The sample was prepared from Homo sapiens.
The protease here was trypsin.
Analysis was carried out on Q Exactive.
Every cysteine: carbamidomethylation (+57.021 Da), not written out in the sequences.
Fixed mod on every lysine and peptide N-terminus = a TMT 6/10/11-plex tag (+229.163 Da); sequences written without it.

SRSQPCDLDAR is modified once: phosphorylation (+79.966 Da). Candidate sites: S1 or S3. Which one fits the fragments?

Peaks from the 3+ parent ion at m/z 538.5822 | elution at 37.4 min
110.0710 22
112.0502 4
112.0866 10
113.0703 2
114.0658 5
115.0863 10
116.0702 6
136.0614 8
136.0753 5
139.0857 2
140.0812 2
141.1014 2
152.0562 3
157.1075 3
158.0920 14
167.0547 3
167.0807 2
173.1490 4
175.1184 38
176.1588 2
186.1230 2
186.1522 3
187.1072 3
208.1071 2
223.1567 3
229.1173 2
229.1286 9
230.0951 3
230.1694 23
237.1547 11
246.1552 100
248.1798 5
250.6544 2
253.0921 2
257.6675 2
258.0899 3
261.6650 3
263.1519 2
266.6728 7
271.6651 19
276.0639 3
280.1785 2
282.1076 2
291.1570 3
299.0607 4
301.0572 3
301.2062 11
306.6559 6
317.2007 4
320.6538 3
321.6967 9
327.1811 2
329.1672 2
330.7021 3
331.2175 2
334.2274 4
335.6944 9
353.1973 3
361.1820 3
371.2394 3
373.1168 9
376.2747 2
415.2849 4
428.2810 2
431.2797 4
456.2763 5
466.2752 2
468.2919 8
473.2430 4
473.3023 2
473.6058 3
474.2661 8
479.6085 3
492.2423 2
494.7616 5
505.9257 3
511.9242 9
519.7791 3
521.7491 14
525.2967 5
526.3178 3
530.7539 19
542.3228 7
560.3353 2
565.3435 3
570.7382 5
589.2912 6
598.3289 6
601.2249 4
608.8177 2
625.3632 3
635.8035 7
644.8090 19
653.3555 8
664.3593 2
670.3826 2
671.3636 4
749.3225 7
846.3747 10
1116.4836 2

Site assignment: S3 (SRS[+79.9663]QPCDLDAR). The ion evidence from b2++ at 237.1547, b1 at 317.2007 and b2 at 473.3023 matches a modified S3 and not a modification on S1.

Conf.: almost certain
Ion assignments: 112.0866 [immonium R-NH3]; 157.1075 [y1-H2O]; 158.0920 [y1-NH3]; 175.1184 [y1]; 229.1173 [int DL]; 229.1286 [y2-NH3]; 230.0951 [int PC-CO]; 230.1694 [whole tag]; 237.1547 [b2++]; 246.1552 [y2]; 258.0899 [int PC]; 271.6651 [b3-H3PO4++]; 276.0639 [int CD]; 317.2007 [b1]; 320.6538 [b3++]; 335.6944 [b4-H3PO4++]; 361.1820 [y3]; 373.1168 [int PCD]; 456.2763 [b2-NH3]; 473.3023 [b2]; 474.2661 [y4]; 505.9257 [precursor-H3PO4+++]; 521.7491 [b7-H3PO4++]; 542.3228 [b3-H3PO4]; 570.7382 [b7++]; 589.2912 [y5]; 601.2249 [int PCDLD]; 635.8035 [b9-H3PO4++]; 670.3826 [b4-H3PO4]; 749.3225 [y6]; 846.3747 [y7]